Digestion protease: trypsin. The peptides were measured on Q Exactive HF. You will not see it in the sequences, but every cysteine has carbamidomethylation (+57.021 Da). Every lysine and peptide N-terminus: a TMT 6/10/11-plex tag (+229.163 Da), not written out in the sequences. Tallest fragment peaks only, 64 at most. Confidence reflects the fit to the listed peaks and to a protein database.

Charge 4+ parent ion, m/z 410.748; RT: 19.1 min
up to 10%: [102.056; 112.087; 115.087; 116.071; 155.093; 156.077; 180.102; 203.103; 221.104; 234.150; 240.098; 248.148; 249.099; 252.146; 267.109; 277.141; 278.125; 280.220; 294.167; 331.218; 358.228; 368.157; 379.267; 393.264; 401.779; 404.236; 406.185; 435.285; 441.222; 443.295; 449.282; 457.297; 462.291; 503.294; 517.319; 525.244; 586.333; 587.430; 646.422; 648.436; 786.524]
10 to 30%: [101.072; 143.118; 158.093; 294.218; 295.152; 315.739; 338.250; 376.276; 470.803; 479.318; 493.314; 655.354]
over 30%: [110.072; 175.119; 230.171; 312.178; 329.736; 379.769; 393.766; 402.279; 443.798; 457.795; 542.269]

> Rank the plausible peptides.
KAQQAITEHR
How sure: 0.99

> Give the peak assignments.
- 175.119: y_1
- 312.178: y_2
- 441.222: y_3
- 542.269: y_4
- 655.354: y_5
- 587.430: b_1
- 294.218: b_1++
- 329.736: b_2++
- 786.524: b_3
- 393.766: b_3++
- 457.795: b_4++
- 493.314: b_5++
- 158.093: y_1-NH3
- 294.167: y_2-H2O
- 295.152: y_2-NH3
- 525.244: y_4-NH3
- 449.282: b_4-NH3++
- 249.099: internal EH-H2O
- 267.109: internal EH
- 368.157: internal TEH
- 101.072: Imm-Q
- 102.056: Imm-E
- 110.072: Imm-H
- 112.087: Imm-R-NH3
- 230.171: intact tag